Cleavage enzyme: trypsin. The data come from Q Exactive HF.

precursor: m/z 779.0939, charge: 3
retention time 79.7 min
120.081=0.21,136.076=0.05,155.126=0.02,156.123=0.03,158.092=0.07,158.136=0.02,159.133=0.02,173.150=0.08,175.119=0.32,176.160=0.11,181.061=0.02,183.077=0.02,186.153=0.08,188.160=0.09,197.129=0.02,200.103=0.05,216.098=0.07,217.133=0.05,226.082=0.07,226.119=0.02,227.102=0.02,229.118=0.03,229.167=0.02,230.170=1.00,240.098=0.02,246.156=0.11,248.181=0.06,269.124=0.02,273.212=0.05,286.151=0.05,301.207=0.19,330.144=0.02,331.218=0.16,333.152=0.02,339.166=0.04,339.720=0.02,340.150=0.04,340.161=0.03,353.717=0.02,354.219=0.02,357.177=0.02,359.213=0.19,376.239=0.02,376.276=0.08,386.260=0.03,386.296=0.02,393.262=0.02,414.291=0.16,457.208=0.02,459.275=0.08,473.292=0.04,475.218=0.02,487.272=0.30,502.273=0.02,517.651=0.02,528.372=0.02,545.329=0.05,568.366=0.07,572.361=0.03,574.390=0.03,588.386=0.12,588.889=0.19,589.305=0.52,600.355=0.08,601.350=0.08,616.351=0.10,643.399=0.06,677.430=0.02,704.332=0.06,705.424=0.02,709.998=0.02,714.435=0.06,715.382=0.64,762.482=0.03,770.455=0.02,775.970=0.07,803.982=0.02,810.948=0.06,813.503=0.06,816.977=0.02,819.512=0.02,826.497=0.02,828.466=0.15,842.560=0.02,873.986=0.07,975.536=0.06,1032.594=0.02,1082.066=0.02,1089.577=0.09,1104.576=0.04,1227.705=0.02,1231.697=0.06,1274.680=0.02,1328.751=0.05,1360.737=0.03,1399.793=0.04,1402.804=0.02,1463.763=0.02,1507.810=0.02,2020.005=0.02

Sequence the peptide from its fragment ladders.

Neutral precursor mass: 2334.260 Da, from m/z 779.0939 at charge 3+.

y ions, from the C-terminus, starting at water plus a proton (19.018):
y1 175.119: +156.101 = R
y 502.273: +327.154 = a gap, left open
y 589.305: +87.032 = S
y 704.332: +115.027 = D
y 1231.697: +527.365 = a gap, left open
y 1360.737: +129.040 = E
y 1507.810: +147.073 = F
Subtracting the last y ion from MH+: 827.46 = a gap, left open

b series (read from the N-terminus; start 1.007, a proton):
b1 359.213: +358.206 = E with the terminal +229.16
b2 487.272: +128.059 = Q
b3 600.355: +113.083 = L/I
b4 715.382: +115.027 = D
b5 828.466: +113.084 = L/I
b6 975.536: +147.070 = F
b7 1104.576: +129.040 = E
b9 1274.680: +170.104 = perhaps A + V, or G + L/I (order unknown)

Across the two ladders, b 1274.680 to the complement of y 704.332: 357.26 = K(+229.16)

These steps get as far as (+229.16)-EQLDLFE<gap 170.104>K(+229.16)DS<gap 327.154>R, leaving the gaps open. I and L are not distinguished.

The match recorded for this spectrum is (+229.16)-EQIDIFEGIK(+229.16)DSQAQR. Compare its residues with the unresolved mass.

Gap 170.104 -> GI (170.106)
Gap 327.154 -> QAQ (327.154)
Whole peptide: calculated 2334.259 Da, measured 2334.260.

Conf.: 99%
Fragment assignments:
| m/z | ion |
|---|---|
| 120.081 | immonium F |
| 158.092 | y(1)-NH3 |
| 175.119 | y(1) |
| 200.103 | internal-QA |
| 216.098 | internal-SQ |
| 229.118 | internal-ID |
| 230.170 | tag ion |
| 286.151 | y(2)-NH3 |
| 331.218 | a(1) |
| 357.177 | internal-QID |
| 359.213 | b(1) |
| 459.275 | a(2) |
| 473.292 | internal-K(+229.16)D |
| 487.272 | b(2) |
| 502.273 | y(4) |
| 528.372 | internal-GIK(+229.16) |
| 572.361 | a(3) |
| 589.305 | y(5) |
| 600.355 | b(3) |
| 616.351 | y(9)++ |
| 643.399 | internal-GIK(+229.16)D |
| 704.332 | y(6) |
| 715.382 | b(4) |
| 810.948 | y(12)++ |
| 828.466 | b(5) |
| 873.986 | b(11)++ |
| 975.536 | b(6) |
| 1104.576 | b(7) |
| 1231.697 | y(9) |
| 1274.680 | b(9) |
| 1360.737 | y(10) |
| 1507.810 | y(11) |
Looks chimeric with: (+229.16)-TQAALVLGSLEAR, charge 2, m/z 779.47; its peaks: y(2) 246.156, b(4) 601.350, b(5) 714.435, b(6) 813.503, y(12) 1227.705